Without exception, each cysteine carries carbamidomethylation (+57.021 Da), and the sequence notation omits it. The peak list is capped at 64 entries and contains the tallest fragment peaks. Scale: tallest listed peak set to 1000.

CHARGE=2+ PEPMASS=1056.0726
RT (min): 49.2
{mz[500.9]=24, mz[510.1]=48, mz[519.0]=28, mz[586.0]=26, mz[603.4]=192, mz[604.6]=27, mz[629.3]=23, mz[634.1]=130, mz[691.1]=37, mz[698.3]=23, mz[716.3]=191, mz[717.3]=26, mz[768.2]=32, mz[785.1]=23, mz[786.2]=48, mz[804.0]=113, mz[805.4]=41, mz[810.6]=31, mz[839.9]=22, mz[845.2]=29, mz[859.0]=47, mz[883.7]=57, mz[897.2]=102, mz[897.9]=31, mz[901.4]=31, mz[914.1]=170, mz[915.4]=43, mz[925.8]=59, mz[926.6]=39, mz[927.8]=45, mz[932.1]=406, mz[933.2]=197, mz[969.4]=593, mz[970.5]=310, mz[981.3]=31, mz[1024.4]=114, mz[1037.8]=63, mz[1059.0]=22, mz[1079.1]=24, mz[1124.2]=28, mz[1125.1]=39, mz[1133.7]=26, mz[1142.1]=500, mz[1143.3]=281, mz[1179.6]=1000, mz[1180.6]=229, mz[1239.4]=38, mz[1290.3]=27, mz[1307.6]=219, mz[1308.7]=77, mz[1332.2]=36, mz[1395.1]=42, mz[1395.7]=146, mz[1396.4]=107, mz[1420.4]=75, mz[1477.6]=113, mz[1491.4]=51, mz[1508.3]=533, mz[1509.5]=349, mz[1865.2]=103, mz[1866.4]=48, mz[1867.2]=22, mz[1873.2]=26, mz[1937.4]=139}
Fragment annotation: y5 at 603.4; y6 +I at 716.3; y9 +PGV at 969.4; y11 +PI at 1179.6; y12 +Q at 1307.6; y14 +GL at 1477.6; y17++ +EED at 925.8; b4 at 519.0; b5 +D at 634.1; b6 +G at 691.1; b7 +L at 804.0; b8 +Q at 932.1; b10 +PI at 1142.1; b11 +P at 1239.4; b13 +GV at 1395.7; b14 +I at 1508.3; y5-NH3 at 586.0; y6-H2O at 698.3; b4-H2O at 500.9; b7-H2O at 786.2; b8-H2O at 914.1; b14-NH3 at 1491.4; y5 isotope at 604.6; y6 isotope at 717.3; b8 isotope at 933.2; y9 isotope at 970.5; y11 isotope at 1180.6; y12 isotope at 1308.7; b14 isotope at 1509.5
Likeliest peptide: LM[Oxidation]EEDGLQPIPGVIPFIAR
Match confidence: 0.99
Molecular formula: C96H155N23O28S | Share of listed intensity explained: 76% | Bonds covered: 10 of 18 | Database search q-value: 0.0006 | Protein: HAD superfamily hydrolase (TIGR01509 family)/HAD superfamily hydrolase (TIGR01549 family) (C8U37_13210, A0A2T5I8A0) | Measured neutral mass: 2110.131 Da

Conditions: The biological material was derived from Trichococcus patagoniensis. Experimental condition: strain: DSM 18806T; material: cells; treatment: growth at 0 °C; extract: French press lysate, in-gel tryptic digest; fraction: gel slice d. Enzyme: trypsin. The fragmentation method was CID, and the measurements were made on LTQ Orbitrap. MS2 resolution: low (0.5 m/z tolerance).